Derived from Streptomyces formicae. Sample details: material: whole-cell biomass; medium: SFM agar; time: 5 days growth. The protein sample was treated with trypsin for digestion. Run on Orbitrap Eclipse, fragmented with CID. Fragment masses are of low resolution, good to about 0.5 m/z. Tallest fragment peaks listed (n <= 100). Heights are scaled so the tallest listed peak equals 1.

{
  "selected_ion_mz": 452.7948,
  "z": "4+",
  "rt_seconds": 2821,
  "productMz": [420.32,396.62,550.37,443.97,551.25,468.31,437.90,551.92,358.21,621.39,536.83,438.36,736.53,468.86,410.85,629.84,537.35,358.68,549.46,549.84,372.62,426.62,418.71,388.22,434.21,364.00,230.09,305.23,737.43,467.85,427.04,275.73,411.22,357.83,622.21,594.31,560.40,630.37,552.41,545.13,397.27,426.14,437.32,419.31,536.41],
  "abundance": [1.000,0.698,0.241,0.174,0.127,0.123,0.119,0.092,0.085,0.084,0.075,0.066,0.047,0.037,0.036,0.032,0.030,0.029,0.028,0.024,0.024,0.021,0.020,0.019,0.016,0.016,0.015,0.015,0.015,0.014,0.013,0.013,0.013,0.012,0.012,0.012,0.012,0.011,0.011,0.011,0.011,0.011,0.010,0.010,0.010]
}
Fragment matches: 358.21: y7+++ or b4+++, 396.62: b5+++, 420.32: b6+++, 468.31: b3++, 550.37: y2, 621.39: y3, 622.21: y3 13C, 629.84: b6++, 736.53: y4
Candidates, best first:
1. [TMTpro]-K[TMTpro]VVHDAVK[TMTpro] (prob. 99%)
Mods: a TMTpro tag on the N-terminus, a TMTpro tag on K1 and a TMTpro tag on K8; Molecular formula: C64[13C]21H145N15[15N]6O20; Monoisotopic mass: 1807.1501 Da; Precursor mass error: -0.0 ppm; Bonds covered: 4 of 7; From protein: RNA-binding protein Jag (KY5_4059c, A0A291QC59); Position in protein: 142-149; Species: Streptomyces formicae; Observed mass: 1807.150 Da